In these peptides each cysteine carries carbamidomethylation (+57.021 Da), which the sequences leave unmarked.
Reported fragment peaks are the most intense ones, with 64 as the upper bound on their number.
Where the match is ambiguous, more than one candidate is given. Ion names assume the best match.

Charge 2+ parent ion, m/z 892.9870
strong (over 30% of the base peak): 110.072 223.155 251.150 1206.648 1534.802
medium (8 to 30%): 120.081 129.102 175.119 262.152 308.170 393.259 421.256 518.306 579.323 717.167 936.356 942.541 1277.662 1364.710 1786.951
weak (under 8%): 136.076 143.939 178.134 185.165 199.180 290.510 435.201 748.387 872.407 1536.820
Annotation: y(1) = 175.119, y(4) = 518.306, y(6) = 748.387, y(10) = 1206.648, y(14) = 1534.802, b(2) = 251.150, b(3) = 308.170, b(4) = 421.256, b(6) = 579.323, b(13) = 1364.710, a(2) = 223.155, a(4) = 393.259, immonium H = 110.072, immonium F = 120.081, immonium Y = 136.076
Call: HLGLSAPVYVTEPVFR
Confidence: 99%
Modified residues: none | Theoretical neutral mass: 1783.9621 Da | Precursor error: -1.5 ppm | Explained intensity: 76% | Measured neutral mass: 1783.959 Da | Stretches of unproven order: H1-L2, S5-A6, P7-V10, T11-E12, V14-F15

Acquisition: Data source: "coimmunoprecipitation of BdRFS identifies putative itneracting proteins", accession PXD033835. Source species: Brachypodium distachyon. The sample: material: leaf; health: healthy; extract: co-immunoprecipitation eluate, in-gel trypsin digest. The protein sample was treated with trypsin for digestion. Instrument of acquisition: Q Exactive HF. Processing: isotope clusters collapsed and converted to charge 1; other peaks left as measured.